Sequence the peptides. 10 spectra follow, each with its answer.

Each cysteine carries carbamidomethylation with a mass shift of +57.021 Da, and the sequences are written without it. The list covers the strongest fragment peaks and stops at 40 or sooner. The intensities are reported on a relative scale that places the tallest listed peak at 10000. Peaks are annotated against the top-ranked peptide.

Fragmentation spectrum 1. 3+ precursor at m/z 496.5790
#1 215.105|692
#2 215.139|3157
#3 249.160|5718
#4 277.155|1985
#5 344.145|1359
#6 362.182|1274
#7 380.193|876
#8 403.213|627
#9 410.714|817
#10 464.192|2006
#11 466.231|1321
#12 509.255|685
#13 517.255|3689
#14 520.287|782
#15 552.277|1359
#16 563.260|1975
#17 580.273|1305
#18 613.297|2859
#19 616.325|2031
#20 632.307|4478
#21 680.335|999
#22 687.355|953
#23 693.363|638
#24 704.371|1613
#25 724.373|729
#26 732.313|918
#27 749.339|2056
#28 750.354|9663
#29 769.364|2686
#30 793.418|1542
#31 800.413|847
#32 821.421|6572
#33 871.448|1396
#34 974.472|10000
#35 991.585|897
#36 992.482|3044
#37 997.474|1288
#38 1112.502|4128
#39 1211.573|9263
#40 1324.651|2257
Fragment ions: y5 = 632.307; y6 +H = 769.364; y8 +EV = 997.474; y9 +D = 1112.502; y10 +V = 1211.573; y11 +L = 1324.651; b2 +YL = 277.155; a2 = 249.160; int. VDE = 344.145
Putative peptide: YLVDEVHPEMQK (prob. 99%)

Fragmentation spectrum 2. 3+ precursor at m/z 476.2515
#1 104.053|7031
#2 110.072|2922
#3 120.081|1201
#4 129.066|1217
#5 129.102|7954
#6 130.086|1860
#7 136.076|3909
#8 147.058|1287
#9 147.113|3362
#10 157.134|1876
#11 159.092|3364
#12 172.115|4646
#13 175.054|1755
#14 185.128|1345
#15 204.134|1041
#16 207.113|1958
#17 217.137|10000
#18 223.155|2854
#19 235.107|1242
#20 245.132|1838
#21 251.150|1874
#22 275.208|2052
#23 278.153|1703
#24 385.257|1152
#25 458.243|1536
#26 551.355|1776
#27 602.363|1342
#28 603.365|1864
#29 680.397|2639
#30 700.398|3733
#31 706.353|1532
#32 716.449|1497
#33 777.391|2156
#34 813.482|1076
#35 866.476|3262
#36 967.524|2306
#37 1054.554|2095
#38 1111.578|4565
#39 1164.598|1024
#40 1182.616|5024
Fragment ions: y1 +K = 147.113; y2 +K = 275.208; y4 +YL = 551.355; y5 +E = 680.397; y6 +W = 866.476; y7 +T = 967.524; y8 +S = 1054.554; y9 +G = 1111.578; y10 +A = 1182.616; b2 +ML = 245.132; y1-H2O = 129.102; y1-NH3 = 130.086; y10-H2O = 1164.598; a2 = 217.137; int. AG = 129.066; int. LA-CO = 157.134; int. LA = 185.128; imm M = 104.053; imm Y = 136.076; imm W = 159.092
Putative peptide: MLAGSTWEYLKK (prob. 99%)

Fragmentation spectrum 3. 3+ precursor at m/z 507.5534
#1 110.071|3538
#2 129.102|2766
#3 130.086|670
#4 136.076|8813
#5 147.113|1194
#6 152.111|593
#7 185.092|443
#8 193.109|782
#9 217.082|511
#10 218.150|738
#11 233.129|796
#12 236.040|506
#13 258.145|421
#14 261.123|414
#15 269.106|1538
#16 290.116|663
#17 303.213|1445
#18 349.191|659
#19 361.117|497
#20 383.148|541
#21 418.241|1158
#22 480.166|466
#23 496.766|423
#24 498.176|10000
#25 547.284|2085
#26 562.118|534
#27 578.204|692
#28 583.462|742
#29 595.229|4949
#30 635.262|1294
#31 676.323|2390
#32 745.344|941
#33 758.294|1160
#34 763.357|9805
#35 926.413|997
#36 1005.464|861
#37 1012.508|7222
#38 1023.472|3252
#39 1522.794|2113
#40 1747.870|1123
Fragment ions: y1 +K = 147.113; y2 +R = 303.213; y2^2+ = 152.111; y3 +D = 418.241; y4 +E = 547.284; y5 +E = 676.323; y6 +S = 763.357; y7 +Y = 926.413; y8 +P = 1023.472; b2 +HM = 269.106; b3 +N = 383.148; b4 +D = 498.176; b5 +P = 595.229; b6 +Y = 758.294; y1-H2O = 129.102; y1-NH3 = 130.086; y6-H2O = 745.344; y8-H2O = 1005.464; b4-H2O = 480.166; b5-NH3 = 578.204; int. SE = 217.082; int. PY-CO = 233.129; int. PY = 261.123; int. MND = 361.117; imm H = 110.071; imm Y = 136.076
Putative peptide: HMNDPYSEEDRK (prob. 99%)

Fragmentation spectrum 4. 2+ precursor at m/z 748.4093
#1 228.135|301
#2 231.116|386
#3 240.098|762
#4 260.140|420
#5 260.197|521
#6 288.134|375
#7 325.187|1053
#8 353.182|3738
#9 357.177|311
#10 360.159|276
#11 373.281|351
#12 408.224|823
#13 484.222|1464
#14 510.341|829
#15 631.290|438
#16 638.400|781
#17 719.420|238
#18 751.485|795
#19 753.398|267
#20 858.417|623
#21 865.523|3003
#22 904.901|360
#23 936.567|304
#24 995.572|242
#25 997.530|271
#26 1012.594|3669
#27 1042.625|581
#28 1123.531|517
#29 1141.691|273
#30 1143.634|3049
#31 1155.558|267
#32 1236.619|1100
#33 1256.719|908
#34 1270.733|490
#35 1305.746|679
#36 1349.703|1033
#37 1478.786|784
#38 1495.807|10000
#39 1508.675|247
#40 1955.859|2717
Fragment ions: y2 +IK = 260.197; y3 +L = 373.281; y4 +H = 510.341; y5 +Q = 638.400; y6 +L = 751.485; y7 +N = 865.523; y8 +F = 1012.594; y9 +M = 1143.634; y10 +I = 1256.719; b2 +[Gln->pyro-Glu]-QQ = 240.098; b3 +I = 353.182; b4 +M = 484.222; b5 +F = 631.290; b7 +NL = 858.417; b9 +QH = 1123.531; b10 +L = 1236.619; b11 +I = 1349.703; y8-NH3 = 995.572; a3 = 325.187; p = 1495.807; int. NL = 228.135
Putative peptide: [Gln->pyro-Glu]-QQIMFNLQHLIK (prob. 99%)

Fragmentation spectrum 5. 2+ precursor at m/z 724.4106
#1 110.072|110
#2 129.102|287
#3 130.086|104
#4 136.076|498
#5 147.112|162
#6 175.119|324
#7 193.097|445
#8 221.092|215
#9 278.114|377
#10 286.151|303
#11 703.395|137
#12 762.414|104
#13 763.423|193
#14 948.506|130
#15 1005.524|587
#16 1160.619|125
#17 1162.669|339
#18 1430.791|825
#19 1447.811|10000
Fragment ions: y1 +R = 175.119; y10 = 1162.669; b2 +[Acetyl]-SR = 286.151; b10 = 1160.619; p = 1447.811; imm H = 110.072
Putative peptide: [Acetyl]-SRPTGHLLQQLR (prob. 90%)

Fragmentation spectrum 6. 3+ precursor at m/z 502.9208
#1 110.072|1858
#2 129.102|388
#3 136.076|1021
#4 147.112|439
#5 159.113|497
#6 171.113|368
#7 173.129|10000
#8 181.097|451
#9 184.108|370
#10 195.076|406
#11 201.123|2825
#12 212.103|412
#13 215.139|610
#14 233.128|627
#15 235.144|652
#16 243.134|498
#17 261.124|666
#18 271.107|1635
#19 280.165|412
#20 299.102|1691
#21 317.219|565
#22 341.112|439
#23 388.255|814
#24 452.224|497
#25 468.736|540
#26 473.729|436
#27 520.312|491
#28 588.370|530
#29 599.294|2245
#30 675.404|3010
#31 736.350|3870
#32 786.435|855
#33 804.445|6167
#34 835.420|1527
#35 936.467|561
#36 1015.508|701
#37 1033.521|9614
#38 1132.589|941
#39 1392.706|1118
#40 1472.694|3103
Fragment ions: y3 +NYR = 452.224; y4 +F = 599.294; y5 +H = 736.350; y6 +V = 835.420; y7 +T = 936.467; y7^2+ = 468.736; y8 +P = 1033.521; y9 +V = 1132.589; y11 +PY = 1392.706; b2 +NP = 212.103; y8-H2O = 1015.508; b2-NH3 = 195.076; a2 = 184.108; int. TV-CO = 173.129; int. TV = 201.123; int. PY-CO = 233.128; int. PY = 261.124; imm H = 110.072; imm Y = 136.076
Putative peptide: NPYVPTVHFNYR (prob. 99%)

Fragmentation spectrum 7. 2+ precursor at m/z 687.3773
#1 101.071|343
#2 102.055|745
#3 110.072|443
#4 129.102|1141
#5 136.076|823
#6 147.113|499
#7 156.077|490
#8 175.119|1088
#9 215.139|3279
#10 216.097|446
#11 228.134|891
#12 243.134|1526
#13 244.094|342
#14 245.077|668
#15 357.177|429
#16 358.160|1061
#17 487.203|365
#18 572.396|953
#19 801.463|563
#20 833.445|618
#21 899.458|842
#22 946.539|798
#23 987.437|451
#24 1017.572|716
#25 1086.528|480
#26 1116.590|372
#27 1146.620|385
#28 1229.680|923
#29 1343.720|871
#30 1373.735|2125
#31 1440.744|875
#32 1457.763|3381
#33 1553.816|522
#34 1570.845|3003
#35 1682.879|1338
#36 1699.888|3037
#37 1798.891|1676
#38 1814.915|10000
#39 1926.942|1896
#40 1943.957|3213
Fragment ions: y1 +K = 147.113; y8 = 946.539; y9 +A = 1017.572; y10 +E = 1146.620; b2 +LN = 228.134; b3 +E = 357.177; y1-H2O = 129.102; imm Q = 101.071; imm E = 102.055
Putative peptide: LNEALQELGMKK (prob. 90%)

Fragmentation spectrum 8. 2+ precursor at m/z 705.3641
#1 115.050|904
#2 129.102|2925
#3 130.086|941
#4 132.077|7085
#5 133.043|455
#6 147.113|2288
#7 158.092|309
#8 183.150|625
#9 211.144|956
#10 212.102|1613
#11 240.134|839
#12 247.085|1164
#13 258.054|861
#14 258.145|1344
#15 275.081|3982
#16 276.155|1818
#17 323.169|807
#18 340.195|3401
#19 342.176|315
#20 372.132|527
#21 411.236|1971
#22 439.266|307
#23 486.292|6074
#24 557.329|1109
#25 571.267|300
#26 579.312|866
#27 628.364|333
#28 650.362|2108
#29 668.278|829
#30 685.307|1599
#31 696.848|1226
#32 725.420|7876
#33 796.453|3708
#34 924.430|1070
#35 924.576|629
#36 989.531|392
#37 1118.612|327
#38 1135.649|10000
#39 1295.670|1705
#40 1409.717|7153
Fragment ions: y1 +K = 147.113; y2 +E = 276.155; y4 +PL = 486.292; y5 +A = 557.329; y6 +A = 628.364; y7 +P = 725.420; y8 +A = 796.453; y11 +PNK = 1135.649; y12 +C = 1295.670; b2 +NC = 275.081; b3 +P = 372.132; b6 +NKA = 685.307; b9 +PAA = 924.430; y1-H2O = 129.102; y1-NH3 = 130.086; y2-H2O = 258.145; y11-NH3 = 1118.612; b2-NH3 = 258.054; b6-NH3 = 668.278; a2 = 247.085; p-NH3^2+ = 696.848; p = 1409.717; int. PL-CO = 183.150; int. PL = 211.144; int. PN = 212.102; int. APA = 240.134; int. PNK = 340.195; int. PNKA = 411.236; int. PAAPLE = 579.312; imm C(cam) = 133.043
Putative peptide: NCPNKAPAAPLEK (prob. 99%)

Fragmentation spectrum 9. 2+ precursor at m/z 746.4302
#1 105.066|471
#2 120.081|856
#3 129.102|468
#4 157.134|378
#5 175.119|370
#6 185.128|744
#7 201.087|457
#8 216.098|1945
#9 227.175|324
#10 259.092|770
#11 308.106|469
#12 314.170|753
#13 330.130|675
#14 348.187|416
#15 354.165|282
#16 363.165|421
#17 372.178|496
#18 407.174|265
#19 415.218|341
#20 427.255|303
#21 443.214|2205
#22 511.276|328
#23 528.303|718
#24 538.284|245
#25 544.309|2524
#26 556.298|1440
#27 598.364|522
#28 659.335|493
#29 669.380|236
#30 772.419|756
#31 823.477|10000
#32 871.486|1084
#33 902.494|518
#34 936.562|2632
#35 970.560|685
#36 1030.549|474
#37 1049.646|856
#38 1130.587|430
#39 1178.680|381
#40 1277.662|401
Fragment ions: y1 +R = 175.119; y6 = 598.364; y8 +PQ = 823.477; y9 +L = 936.562; y10 +I = 1049.646; y11 +E = 1178.680; b2 +LA = 185.128; b3 +E = 314.170; b4 +E = 443.214; b5 +I = 556.298; b6 +L = 669.380; b5-H2O = 538.284; b10-H2O = 1030.549; a2 = 157.134; a4 = 415.218; a5 = 528.303; int. AE = 201.087; int. IL = 227.175; int. EE = 259.092; int. AEE = 330.130; int. EEI-H2O = 354.165; int. EEI = 372.178
Putative peptide: LAEEILPQGPVAVR (prob. 99%)

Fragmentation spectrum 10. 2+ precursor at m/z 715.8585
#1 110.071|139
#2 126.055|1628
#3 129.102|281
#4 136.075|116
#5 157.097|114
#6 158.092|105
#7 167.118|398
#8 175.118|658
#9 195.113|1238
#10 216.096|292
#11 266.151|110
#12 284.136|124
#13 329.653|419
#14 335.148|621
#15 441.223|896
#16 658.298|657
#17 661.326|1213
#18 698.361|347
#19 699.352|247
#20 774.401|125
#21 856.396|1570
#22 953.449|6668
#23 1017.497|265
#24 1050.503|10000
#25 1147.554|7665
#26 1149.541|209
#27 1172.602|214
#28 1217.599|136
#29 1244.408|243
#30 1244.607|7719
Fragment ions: y1 +R = 175.118; y2 +C = 335.148; y5 +PPE = 658.298; y7 +PT = 856.396; y8 +P = 953.449; y9 +P = 1050.503; y10 +P = 1147.554; y11 +P = 1244.607; y1-NH3 = 158.092; b3-H2O = 266.151; int. PP-CO = 167.118; int. PP = 195.113
Putative peptide: VSPPPPPTPPECR (prob. 99%)

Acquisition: Species sampled: Nematostella vectensis. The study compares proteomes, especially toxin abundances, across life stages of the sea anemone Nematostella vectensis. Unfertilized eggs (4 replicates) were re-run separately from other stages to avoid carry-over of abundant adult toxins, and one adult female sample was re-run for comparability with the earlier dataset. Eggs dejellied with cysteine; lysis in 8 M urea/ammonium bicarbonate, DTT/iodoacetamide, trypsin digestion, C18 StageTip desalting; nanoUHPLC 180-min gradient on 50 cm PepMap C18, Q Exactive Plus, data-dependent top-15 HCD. The proteins were cleaved with trypsin. The peak lists were processed by MaxQuant, which moves fragments of known charge to their 1+ m/z.